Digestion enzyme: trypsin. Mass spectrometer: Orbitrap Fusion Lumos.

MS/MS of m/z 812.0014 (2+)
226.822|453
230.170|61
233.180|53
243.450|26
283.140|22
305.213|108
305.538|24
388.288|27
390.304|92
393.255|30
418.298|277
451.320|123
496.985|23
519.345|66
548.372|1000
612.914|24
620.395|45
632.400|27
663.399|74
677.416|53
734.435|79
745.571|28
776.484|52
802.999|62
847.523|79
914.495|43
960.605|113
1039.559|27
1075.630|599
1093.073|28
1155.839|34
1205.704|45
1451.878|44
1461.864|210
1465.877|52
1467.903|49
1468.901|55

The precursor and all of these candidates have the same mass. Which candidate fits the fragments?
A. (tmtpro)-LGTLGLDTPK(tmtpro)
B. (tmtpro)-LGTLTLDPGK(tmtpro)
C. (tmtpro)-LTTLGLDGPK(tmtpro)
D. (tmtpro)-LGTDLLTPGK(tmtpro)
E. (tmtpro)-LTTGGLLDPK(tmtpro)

(E)
Matching the b and y ions to the spectrum gives 5 for A, 3 for B, 7 for C, 3 for D and 13 for E.

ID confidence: 99%
Assigned peaks: 305.213 = whole tag, 390.304 = a1, 418.298 = b1, 451.320 = y1, 519.345 = b2, 548.372 = y2, 620.395 = b3, 663.399 = y3, 677.416 = b4, 734.435 = b5, 776.484 = y4, 802.999 = p-H2O++, 847.523 = b6, 960.605 = b7, 1075.630 = b8, 1205.704 = y9